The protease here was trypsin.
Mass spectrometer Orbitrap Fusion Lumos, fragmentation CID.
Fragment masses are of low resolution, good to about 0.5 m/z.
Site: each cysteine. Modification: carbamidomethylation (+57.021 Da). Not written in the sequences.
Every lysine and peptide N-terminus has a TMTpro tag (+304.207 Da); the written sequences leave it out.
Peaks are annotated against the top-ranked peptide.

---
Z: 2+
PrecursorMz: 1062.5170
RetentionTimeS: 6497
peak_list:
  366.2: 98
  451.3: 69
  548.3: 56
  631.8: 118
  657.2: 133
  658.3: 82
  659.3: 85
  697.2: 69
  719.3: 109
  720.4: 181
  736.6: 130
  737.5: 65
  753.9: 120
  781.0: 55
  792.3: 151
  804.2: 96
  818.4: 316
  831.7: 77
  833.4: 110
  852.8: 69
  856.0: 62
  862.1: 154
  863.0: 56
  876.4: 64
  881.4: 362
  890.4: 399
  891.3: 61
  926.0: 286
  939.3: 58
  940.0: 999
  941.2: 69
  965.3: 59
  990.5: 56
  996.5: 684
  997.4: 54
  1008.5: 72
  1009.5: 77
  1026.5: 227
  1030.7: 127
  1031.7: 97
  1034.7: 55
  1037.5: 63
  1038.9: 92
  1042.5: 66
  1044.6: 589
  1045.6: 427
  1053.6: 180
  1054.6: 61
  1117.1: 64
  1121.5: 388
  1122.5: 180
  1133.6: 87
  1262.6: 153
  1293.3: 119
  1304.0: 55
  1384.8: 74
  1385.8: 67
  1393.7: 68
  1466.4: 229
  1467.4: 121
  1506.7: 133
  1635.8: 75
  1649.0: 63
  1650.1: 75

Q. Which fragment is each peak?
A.
b4 720.4
b5 +L 833.4
b6 +Y 996.5
b7 +H 1133.6
b8 +E 1262.6
b8++ 631.8
b9 +M 1393.7
b10 +I 1506.7
b10++ 753.9
b11 +E 1635.8
b11++ 818.4
b12++ +S 862.1
b13++ +G 890.4
b14++ +V 940.0
b13-H2O++ 881.4
parent-H2O++ 1053.6
b6 13C 997.4

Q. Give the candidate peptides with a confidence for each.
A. EGNDLYHEMIESGVIN
Confidence: high
Next best: n/a

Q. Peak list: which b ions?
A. b4, b5, b6, b7, b8, b9, b10, b11, b12, b13 and b14.

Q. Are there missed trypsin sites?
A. Missed cleavages: none.

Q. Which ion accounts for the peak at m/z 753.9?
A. The peak at m/z 753.9 is assigned to b10++, which represents the first 10 residues (EGNDLYHEMI), charge 2+.